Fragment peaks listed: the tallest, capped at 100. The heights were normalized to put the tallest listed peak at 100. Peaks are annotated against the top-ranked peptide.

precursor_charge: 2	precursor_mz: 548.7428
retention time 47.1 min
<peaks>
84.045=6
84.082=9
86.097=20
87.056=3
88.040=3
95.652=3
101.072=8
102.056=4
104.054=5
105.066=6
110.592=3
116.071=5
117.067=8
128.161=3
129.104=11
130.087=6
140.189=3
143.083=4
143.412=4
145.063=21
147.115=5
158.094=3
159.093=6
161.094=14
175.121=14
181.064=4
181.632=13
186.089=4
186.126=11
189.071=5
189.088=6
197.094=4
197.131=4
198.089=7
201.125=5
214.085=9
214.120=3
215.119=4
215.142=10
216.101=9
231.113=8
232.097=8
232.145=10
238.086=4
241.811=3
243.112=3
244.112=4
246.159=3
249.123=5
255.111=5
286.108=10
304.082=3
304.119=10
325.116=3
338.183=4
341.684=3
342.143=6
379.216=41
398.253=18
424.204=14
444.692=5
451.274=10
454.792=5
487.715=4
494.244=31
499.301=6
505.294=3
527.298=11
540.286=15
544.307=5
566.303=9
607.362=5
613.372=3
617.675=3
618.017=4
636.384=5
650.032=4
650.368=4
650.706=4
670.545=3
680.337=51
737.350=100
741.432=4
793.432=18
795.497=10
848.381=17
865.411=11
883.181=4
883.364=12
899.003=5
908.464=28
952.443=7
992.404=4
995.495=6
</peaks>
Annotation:
175.121  y1
232.145  y2
379.216  y3
494.244  y4
737.350  y6
865.411  y7
952.443  y8
145.063  b2
232.097  b3
158.094  y1-NH3
215.119  y2-NH3
848.381  y7-NH3
424.204  y7-H2O++
214.085  b3-H2O
342.143  b4-H2O
117.067  a2
84.045  imm. Q-NH3
88.040  imm. D
101.072  imm. Q
159.093  imm. W
Possible identities:
  SGSQGWDFGR (0.99)
Modified residues: none
Elemental formula: C47H65N15O16
Calculated mass: 1095.4734 Da
Matched intensity: 38%
Bond coverage: 7 of 9
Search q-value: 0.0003
Precursor neutral mass: 1095.471 Da

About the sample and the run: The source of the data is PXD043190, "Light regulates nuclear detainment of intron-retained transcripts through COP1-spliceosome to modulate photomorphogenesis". The biological source of the sample is Arabidopsis thaliana. Digest: trypsin. These are HCD spectra acquired on Orbitrap Fusion.